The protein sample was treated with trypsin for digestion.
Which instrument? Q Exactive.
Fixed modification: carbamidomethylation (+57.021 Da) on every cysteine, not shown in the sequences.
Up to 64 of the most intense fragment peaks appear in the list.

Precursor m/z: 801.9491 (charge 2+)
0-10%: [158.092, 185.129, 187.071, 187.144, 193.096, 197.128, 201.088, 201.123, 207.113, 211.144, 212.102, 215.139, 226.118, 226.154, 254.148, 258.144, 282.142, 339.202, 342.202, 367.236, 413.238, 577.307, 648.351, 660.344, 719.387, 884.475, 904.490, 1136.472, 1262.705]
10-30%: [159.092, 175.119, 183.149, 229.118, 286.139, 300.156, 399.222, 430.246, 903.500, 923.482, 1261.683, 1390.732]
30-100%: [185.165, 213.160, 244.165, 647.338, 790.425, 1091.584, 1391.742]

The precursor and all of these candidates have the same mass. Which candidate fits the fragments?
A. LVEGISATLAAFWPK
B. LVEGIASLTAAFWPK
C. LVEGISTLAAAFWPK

C, which is LVEGISTLAAAFWPK. Matched b and y fragment ions: 11 for A, 11 for B and 13 for C.

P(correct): 0.99
Labelled peaks: 185.17 a2, 1091.58 y10, 244.17 y2, 213.16 b2, 790.43 y7, 1391.74 y13 isotope, 430.25 y3, 300.16 internal EGI, 399.22 b4, 1390.73 y13, 229.12 internal VE, 1261.68 y12, 159.09 immonium W, 903.50 y8, 286.14 internal VEG, 187.07 internal EG, 197.13 internal TL-H2O, 577.31 y4, 187.14 internal TL-CO, 201.12 internal IS, 648.35 y5, 719.39 y6, 342.20 b3, 226.15 y2-H2O, 258.14 internal GIS, 215.14 internal TL, 282.14 internal EGI-H2O, 185.13 internal LA